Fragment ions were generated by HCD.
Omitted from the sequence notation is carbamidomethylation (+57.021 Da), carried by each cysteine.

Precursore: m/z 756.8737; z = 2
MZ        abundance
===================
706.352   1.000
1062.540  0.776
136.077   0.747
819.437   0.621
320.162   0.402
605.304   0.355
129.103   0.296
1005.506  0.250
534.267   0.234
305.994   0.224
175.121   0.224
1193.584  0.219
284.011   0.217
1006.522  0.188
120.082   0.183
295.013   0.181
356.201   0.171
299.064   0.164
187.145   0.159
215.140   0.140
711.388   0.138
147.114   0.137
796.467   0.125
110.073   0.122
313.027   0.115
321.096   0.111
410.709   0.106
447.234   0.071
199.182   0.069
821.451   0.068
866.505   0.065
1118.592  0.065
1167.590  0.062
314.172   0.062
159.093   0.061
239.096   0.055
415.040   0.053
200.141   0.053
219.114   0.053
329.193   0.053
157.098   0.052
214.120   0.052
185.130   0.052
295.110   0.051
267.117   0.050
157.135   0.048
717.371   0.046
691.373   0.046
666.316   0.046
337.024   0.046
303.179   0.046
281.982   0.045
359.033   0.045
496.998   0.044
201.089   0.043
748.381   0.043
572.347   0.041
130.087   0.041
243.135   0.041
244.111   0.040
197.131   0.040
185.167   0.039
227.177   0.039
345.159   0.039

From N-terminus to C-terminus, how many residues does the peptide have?
15 amino acid residues.

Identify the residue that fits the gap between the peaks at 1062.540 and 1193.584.
The observed gap, 131.044, agrees with the residue mass of methionine (M), 131.040.

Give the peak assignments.
175.12: y1 +R; 303.18: y3 +GA; 447.23: y5 +GS; 534.27: y6 +S; 605.30: y7 +A; 706.35: y8 +T; 819.44: y9 +L; 1062.54: y11 +GW; 1193.58: y12 +M; 157.10: b2 +GV; 320.16: b3 +Y; 129.10: a2; 187.15: internal-LT-CO; 197.13: internal-LT-H2O; 215.14: internal-LT; 244.11: internal-GW; 136.08: Imm-Y; 159.09: Imm-W

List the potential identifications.
GVYMGWLTASGSGAR, 0.99

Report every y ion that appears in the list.
y1, y3, y5, y6, y7, y8, y9, y11 and y12.

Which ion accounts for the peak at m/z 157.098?
Ion: b2. m/z: 157.098. Corresponds to the first 2 residues (GV), charge 1+.

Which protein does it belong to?
Major facilitator superfamily domain-containing protein 8 (MFSD8, Q8NHS3), residues 451 to 465.

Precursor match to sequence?
That is an error of +9.1 ppm, since the calculated m/z is 756.8668.